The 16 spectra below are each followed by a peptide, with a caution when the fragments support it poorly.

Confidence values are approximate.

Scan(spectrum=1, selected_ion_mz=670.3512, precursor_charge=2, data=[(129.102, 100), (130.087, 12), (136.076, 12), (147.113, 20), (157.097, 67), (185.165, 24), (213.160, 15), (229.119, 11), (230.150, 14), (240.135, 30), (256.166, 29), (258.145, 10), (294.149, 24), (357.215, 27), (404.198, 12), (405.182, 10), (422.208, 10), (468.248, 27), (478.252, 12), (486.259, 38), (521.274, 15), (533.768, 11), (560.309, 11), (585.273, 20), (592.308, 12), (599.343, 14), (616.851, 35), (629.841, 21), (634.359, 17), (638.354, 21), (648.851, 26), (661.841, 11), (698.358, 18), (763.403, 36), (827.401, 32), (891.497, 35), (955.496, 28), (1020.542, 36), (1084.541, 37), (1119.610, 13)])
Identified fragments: y1 at 147.11, y2 at 294.15, y3 at 422.21, y4 at 585.27, y5 at 698.36, y6 at 827.40, y7 at 955.50, y7++ at 478.25, y8 at 1084.54, y9++ at 592.31, y1-H2O at 129.10, y1-NH3 at 130.09, y2-CH4SO at 230.15, y3-H2O at 404.20, y3-NH3 at 405.18, y4-CH4SO at 521.27, y5-CH4SO at 634.36, y6-CH4SO at 763.40, y7-CH4SO at 891.50, y8-CH4SO at 1020.54, y8-H2O++ at 533.77, y9-CH4SO at 1119.61, y9-CH4SO++ at 560.31, int. VEK at 357.22, int. VEKE at 486.26, Y immonium at 136.08
Ranking: {"[+42.0106]-LVEKELYQM[+15.9949]K selected as M+1": "99%"}
Chemical formula: C60H99N13O19S | Matched intensity: 64% | Residues whose order the peaks leave open: none

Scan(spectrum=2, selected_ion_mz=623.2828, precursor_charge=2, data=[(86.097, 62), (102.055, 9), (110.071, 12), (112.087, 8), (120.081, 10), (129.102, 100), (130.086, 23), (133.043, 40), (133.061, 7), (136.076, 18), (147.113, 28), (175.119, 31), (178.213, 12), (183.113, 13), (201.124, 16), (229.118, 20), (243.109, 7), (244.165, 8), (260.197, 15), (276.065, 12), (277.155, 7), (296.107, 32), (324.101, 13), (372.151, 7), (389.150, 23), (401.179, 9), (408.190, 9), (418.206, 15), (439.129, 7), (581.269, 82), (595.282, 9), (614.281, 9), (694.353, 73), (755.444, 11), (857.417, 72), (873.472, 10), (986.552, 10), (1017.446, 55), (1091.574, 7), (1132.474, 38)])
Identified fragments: y1 at 175.12, y3 at 418.21, y4 at 581.27, y5 at 694.35, y6 at 857.42, y7 at 1017.45, y8 at 1132.47, b2 at 229.12, b3 at 389.15, y3-NH3 at 401.18, a2 at 201.12, parent-H2O++ at 614.28, int. DC[+57.0215] at 276.07, int. YI at 277.16, int. C[+57.0215]Y-CO at 296.11, int. C[+57.0215]Y at 324.10, int. DC[+57.0215]Y at 439.13, L/I immonium at 86.10, E immonium at 102.06, R-NH3 immonium at 112.09, C(cam) immonium at 133.04, Y immonium at 136.08
Ranking: {"LDC[+57.0215]YIYNER": "99%"}
Chemical formula: C54H80N14O18S | Matched intensity: 69% | Residues whose order the peaks leave open: N7-E8

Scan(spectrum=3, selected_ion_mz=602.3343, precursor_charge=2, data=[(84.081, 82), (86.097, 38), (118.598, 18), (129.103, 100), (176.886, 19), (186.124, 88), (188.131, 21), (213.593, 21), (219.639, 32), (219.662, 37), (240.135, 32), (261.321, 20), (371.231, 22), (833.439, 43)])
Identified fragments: no assignments
Ranking: unknown

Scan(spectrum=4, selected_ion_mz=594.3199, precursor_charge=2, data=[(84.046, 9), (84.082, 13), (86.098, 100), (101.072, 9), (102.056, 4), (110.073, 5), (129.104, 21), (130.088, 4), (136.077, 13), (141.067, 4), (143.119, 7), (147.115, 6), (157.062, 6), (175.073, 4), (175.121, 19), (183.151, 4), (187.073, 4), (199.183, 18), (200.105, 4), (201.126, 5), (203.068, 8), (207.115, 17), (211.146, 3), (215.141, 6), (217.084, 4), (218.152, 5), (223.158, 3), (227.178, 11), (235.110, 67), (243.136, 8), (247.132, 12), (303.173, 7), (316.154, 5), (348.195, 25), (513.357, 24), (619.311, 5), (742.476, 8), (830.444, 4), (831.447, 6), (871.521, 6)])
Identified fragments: no assignments
Ranking: not identified

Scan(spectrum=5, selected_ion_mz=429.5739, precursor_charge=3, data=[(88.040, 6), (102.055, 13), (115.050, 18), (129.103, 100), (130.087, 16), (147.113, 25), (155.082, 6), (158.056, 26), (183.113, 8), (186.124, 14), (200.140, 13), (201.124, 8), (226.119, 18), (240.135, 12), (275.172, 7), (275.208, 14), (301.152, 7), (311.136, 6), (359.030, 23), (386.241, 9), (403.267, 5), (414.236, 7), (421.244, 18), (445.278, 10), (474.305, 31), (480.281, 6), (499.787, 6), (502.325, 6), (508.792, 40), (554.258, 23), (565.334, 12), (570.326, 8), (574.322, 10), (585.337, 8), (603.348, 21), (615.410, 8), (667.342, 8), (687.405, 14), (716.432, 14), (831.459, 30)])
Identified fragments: y1 at 147.11, y2 at 275.21, y3 at 403.27, y4 at 474.31, y5 at 603.35, y6 at 716.43, y7 at 831.46, y8++ at 480.28, y9++ at 508.79, y10++ at 565.33, y1-H2O at 129.10, y1-NH3 at 130.09, y3-NH3 at 386.24, y5-H2O at 585.34, y9-H2O++ at 499.79, int. GKD at 301.15, int. IGKD at 414.24, D immonium at 88.04, E immonium at 102.06
Ranking: {"[+42.0106]-NIGKDLEAQKK selected as M+1": "70%", "[+42.0106]-N[+0.9840]IGKDLEAQKK": "20%"}
The 1 Da shift has two readings: isotope or deamidation.

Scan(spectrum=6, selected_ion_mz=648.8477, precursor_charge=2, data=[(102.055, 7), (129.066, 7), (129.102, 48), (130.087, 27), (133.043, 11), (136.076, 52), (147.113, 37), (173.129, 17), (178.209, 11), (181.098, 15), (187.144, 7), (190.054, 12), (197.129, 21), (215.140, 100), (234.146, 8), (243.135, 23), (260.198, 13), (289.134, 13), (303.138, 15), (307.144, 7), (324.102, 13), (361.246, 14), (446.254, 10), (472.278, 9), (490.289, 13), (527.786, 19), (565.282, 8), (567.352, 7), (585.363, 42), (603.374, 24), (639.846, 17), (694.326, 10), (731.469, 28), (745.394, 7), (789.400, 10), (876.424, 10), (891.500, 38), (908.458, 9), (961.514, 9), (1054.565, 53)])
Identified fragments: y1 at 147.11, y2 at 260.20, y3 at 361.25, y4 at 490.29, y5 at 603.37, y6 at 731.47, y7 at 891.50, y7++ at 446.25, y8 at 1054.57, y8++ at 527.79, b2 at 243.14, b5 at 694.33, y1-H2O at 129.10, y1-NH3 at 130.09, y4-H2O at 472.28, y5-H2O at 585.36, b6-H2O at 789.40, a1 at 102.06, a2 at 215.14, parent-H2O++ at 639.85, int. C[+57.0215]K at 289.13, int. YC[+57.0215] at 324.10, int. IYC[+57.0215]K at 565.28, C(cam) immonium at 133.04, Y immonium at 136.08
Ranking: {"EIYC[+57.0215]KLETLK": "99%"}
Chemical formula: C58H97N13O18S | Matched intensity: 80% | Residues whose order the peaks leave open: E1-I2

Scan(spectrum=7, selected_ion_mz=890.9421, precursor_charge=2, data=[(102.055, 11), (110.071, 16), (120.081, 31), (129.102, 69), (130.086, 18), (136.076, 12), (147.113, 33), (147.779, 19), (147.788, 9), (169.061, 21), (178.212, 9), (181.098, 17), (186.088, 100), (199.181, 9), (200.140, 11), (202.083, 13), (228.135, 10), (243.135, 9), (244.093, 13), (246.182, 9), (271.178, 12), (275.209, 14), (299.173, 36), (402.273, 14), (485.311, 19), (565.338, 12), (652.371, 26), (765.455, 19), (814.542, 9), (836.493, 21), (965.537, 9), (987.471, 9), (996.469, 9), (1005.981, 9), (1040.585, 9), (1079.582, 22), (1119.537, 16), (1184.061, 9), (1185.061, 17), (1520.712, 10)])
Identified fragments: y1 at 147.11, y2 at 246.18, y4 at 402.27, y5 at 565.34, y6 at 652.37, y7 at 765.46, y8 at 836.49, y9 at 965.54, y10 at 1079.58, y1-H2O at 129.10, y1-NH3 at 130.09, a1 at 102.06, Y immonium at 136.08
Ranking: {"[+42.0106]-STIDEINEALSYGVVK selected as M+1": "55%", "[+42.0106]-STIDEIN[+0.9840]EALSYGVVK": "30%"}
The 1 Da shift has two readings: isotope or deamidation.

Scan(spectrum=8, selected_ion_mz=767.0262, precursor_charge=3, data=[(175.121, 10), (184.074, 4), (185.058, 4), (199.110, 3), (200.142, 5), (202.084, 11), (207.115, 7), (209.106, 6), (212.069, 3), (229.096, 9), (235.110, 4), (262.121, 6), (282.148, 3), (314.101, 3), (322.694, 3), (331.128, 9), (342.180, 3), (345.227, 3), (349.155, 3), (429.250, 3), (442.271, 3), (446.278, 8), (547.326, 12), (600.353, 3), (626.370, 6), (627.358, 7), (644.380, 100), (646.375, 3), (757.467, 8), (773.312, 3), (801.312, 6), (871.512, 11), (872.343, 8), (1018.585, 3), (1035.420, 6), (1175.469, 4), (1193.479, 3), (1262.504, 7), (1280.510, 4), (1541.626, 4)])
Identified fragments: y1 at 175.12, y3 at 345.23, y4 at 446.28, y5 at 547.33, y6 at 644.38, y6++ at 322.69, y7 at 757.47, y8 at 871.51, y9 at 1018.59, b2 at 202.08, b3 at 331.13, b7 at 801.31, b8 at 872.34, b9 at 1035.42, b11 at 1193.48, b12 at 1280.51, b14 at 1541.63, y4-NH3 at 429.25, y6-H2O at 626.37, y6-NH3 at 627.36, b2-H2O at 184.07, b2-NH3 at 185.06, b3-NH3 at 314.10, b11-H2O at 1175.47, b12-H2O at 1262.50, a7 at 773.31, int. PT at 199.11, int. AY-CO at 207.12, int. AH at 209.11, int. AY at 235.11, int. FN at 262.12, int. SFN at 349.16
Ranking: {"SNEMMAHAYSASFNIPTTGLR selected as M+1": "90%"}
Chemical formula: C98H152N28O32S2 | Matched intensity: 90% | Residues whose order the peaks leave open: S1-N2, M4-H7, S10-A11, G19-L20

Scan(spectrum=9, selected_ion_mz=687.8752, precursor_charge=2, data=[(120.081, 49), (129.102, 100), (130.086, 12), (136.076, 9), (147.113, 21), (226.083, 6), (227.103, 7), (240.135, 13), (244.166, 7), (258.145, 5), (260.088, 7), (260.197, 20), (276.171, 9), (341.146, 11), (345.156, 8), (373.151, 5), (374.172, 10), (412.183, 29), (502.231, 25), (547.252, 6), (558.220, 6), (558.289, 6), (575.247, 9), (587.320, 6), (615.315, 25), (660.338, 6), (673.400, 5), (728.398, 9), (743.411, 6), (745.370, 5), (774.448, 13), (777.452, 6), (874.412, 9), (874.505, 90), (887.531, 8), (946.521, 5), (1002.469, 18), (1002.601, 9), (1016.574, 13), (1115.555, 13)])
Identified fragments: no assignments
Ranking: unassigned

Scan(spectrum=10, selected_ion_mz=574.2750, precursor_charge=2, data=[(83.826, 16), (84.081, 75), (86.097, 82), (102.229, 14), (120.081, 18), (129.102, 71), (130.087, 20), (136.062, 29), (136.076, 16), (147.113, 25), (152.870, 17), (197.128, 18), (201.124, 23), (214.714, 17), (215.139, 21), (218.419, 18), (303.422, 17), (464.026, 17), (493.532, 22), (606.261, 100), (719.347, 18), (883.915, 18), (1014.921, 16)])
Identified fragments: no assignments
Ranking: no reliable match

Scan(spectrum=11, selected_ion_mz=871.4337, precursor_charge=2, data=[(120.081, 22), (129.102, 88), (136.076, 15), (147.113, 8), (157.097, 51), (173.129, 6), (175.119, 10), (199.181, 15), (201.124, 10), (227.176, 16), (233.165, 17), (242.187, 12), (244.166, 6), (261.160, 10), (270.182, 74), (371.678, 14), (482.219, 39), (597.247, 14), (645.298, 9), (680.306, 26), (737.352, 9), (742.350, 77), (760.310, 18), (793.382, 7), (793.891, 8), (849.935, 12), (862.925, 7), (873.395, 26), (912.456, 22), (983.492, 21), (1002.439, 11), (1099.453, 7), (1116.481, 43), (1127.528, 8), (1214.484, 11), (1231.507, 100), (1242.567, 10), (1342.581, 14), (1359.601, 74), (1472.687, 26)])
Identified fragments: y1 at 175.12, y3 at 482.22, y4 at 597.25, y5 at 760.31, y6 at 873.40, y7 at 1002.44, y8 at 1116.48, y9 at 1231.51, y10 at 1359.60, y10++ at 680.31, y11 at 1472.69, y12++ at 793.38, y8-NH3 at 1099.45, y9-NH3 at 1214.48, y10-NH3 at 1342.58, int. LI-CO at 199.18, int. LI at 227.18, int. IK at 242.19, F immonium at 120.08, Y immonium at 136.08, y12++ iso1 at 793.89
Ranking: {"[+42.0106]-ILIKDNELYDFC[+57.0215]R selected as M+1": "99%"}
Chemical formula: C78H121N19O24S | Matched intensity: 53% | Residues whose order the peaks leave open: F11-C12

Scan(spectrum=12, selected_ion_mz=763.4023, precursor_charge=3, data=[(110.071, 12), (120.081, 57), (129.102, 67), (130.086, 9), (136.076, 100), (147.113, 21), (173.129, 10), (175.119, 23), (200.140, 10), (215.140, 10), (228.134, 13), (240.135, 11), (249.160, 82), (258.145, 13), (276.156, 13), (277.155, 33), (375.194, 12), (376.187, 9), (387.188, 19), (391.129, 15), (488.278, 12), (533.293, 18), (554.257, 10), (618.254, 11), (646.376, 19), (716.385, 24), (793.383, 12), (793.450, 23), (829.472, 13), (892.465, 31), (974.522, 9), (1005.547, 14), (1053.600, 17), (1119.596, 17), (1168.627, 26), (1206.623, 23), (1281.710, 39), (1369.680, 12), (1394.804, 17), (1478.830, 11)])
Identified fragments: y1 at 147.11, y2 at 276.16, y4 at 533.29, y5 at 646.38, y6 at 793.45, y8 at 1053.60, y9 at 1168.63, y10 at 1281.71, y11 at 1394.80, b2 at 277.16, y1-H2O at 129.10, y1-NH3 at 130.09, y2-H2O at 258.15, y3-H2O at 387.19, a2 at 249.16, int. LN-CO at 200.14, int. LN at 228.13, int. LDF at 376.19, int. DQM[+15.9949] at 391.13, F immonium at 120.08, Y immonium at 136.08
Ranking: {"IYLNDQM[+15.9949]ILDFIFLKEEK": "99%"}
Chemical formula: C107H166N22O31S | Matched intensity: 69% | Residues whose order the peaks leave open: I1-Y2, L3-M7, F11-I12, K15-E16

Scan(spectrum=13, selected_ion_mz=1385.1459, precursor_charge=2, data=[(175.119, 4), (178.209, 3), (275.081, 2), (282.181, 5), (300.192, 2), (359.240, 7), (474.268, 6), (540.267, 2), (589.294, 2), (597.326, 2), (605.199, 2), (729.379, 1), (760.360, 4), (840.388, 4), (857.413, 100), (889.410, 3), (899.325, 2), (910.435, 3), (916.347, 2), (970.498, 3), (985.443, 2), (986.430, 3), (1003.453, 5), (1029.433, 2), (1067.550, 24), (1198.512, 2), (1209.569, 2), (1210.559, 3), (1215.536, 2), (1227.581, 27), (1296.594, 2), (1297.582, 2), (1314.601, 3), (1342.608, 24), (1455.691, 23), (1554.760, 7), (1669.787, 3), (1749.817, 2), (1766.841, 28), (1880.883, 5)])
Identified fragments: y1 at 175.12, y3 at 359.24, y4 at 474.27, y5 at 589.29, y7 at 760.36, y8 at 857.41, y9 at 970.50, y10 at 1067.55, y11 at 1227.58, y12 at 1342.61, y13 at 1455.69, y14 at 1554.76, y15 at 1669.79, y16 at 1766.84, y17 at 1880.88, b3 at 300.19, b7 at 729.38, b8 at 889.41, b9 at 1003.45, b11 at 1215.54, b12 at 1314.60, y8-NH3 at 840.39, y11-H2O at 1209.57, y11-NH3 at 1210.56, y16-NH3 at 1749.82, b3-H2O at 282.18, b6-H2O at 597.33, b9-H2O at 985.44, b9-NH3 at 986.43, b11-NH3 at 1198.51, b12-H2O at 1296.59, b12-NH3 at 1297.58, int. NC[+57.0215] at 275.08, int. PDVID at 540.27
Ranking: {"ISVVDTNC[+57.0215]NPDVIDC[+57.0215]PIPGNDDAIR": "99%"}
Chemical formula: C114H185N33O43S2 | Matched intensity: 96% | Residues whose order the peaks leave open: I1-V3, V4-N7, G19-N20, A23-I24

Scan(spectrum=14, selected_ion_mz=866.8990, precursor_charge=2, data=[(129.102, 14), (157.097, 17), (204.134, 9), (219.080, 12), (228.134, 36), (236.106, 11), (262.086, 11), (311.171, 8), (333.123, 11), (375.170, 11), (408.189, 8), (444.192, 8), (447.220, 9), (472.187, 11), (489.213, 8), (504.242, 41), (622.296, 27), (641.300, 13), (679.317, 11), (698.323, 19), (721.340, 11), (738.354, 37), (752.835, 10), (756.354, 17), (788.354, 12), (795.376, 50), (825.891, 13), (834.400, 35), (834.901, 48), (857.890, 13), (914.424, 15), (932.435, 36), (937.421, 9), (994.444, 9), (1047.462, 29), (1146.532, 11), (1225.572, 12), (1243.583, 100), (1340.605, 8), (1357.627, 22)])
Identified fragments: no assignments
Ranking: no peptide assigned

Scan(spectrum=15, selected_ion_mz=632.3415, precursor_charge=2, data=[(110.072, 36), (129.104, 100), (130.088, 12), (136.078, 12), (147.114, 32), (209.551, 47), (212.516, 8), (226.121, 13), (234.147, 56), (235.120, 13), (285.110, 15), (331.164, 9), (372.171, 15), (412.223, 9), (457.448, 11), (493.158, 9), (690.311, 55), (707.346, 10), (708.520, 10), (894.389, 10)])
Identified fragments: no assignments
Ranking: unknown

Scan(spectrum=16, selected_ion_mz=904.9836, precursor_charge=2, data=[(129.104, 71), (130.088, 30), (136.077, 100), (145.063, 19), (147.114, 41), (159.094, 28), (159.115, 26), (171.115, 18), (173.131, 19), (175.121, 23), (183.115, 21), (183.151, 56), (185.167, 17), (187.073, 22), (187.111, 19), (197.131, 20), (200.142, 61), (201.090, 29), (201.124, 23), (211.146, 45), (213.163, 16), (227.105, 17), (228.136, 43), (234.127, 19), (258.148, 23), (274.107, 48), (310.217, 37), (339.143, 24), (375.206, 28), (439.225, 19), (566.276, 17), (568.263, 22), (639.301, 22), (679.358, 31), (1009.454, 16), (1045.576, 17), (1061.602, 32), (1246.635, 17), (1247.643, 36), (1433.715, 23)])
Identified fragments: no assignments
Ranking: no reliable match

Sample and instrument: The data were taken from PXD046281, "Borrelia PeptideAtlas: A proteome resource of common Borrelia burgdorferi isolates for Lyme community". Organism(s): Borreliella burgdorferi.